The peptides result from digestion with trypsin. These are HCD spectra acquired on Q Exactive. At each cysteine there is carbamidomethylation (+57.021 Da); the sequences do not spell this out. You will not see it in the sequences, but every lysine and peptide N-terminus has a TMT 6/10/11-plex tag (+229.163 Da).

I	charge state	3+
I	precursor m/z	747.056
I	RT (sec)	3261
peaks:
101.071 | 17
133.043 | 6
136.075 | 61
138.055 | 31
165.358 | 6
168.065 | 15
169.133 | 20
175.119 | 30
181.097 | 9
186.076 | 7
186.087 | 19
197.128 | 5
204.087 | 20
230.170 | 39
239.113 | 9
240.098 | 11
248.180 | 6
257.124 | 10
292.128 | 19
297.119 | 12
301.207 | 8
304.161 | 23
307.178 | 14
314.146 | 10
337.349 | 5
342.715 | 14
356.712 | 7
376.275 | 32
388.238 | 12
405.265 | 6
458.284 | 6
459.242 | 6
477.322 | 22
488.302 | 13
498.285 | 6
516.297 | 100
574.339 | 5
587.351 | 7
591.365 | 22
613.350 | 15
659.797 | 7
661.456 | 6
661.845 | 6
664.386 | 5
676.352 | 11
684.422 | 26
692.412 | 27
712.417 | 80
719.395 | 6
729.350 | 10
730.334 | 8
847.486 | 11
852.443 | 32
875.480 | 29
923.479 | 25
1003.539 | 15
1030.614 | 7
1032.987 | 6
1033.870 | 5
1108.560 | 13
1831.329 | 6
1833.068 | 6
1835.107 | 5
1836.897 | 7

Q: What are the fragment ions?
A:
  376.275 y1
  477.322 y2
  591.365 y3
  692.412 y4
  852.443 y5
  923.479 y6
  1108.560 y8
  301.207 b1
  388.238 b2
  516.297 b3
  613.350 b4
  712.417 b5
  875.480 b6
  1003.539 b7
  574.339 y3-NH3
  498.285 b3-H2O
  488.302 a3
  684.422 a5
  847.486 a6
  169.133 int(PV-CO)
  186.087 int(QG)
  197.128 int(PV)
  257.124 int(QQ)
  292.128 int(YQ)
  314.146 int(QQG)
  101.071 imm. Q
  133.043 imm. C(cam)
  136.075 imm. Y
  230.170 intact tag

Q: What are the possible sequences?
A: {"ASQPVYQQGQACTNTK": 0.99}

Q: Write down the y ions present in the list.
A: y1, y2, y3, y4, y5, y6 and y8.

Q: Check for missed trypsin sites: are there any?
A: Missed sites: 0.

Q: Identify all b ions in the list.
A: b1, b2, b3, b4, b5, b6 and b7.